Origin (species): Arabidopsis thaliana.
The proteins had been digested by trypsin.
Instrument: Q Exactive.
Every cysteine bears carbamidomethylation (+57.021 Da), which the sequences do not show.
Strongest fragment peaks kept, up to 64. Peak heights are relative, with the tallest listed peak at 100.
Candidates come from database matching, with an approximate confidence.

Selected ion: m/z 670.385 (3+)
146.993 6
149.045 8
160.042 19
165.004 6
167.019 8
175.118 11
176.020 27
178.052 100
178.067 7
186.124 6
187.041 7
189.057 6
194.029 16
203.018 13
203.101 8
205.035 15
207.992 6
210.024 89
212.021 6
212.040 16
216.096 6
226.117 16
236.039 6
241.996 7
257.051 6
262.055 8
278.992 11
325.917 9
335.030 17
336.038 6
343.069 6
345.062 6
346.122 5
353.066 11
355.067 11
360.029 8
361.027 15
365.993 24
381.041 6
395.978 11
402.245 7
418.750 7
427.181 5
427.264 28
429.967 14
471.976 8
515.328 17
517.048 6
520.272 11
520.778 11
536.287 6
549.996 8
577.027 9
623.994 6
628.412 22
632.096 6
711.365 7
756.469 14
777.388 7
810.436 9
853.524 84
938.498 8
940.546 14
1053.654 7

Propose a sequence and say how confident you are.
1) ETDVGKVVQLSPQILVQR | 99%

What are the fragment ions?
175.12	y1
402.25	y3
515.33	y4
628.41	y5
756.47	y6
853.52	y7
427.26	y7²⁺
940.55	y8
346.12	b3
418.75	y7-NH3²⁺
427.18	b4-H2O
711.37	b7-H2O
810.44	b8-H2O
938.50	b9-H2O
203.10	a2

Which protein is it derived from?
Transcription termination factor MTERF9, chloroplastic (MTERF9, Q9FM80), residues 306 to 323 (other genes whose proteins hold it: 3).

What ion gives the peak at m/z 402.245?
The ion observed at m/z 402.245 is y3. It represents the last 3 residues (VQR), charge 1+.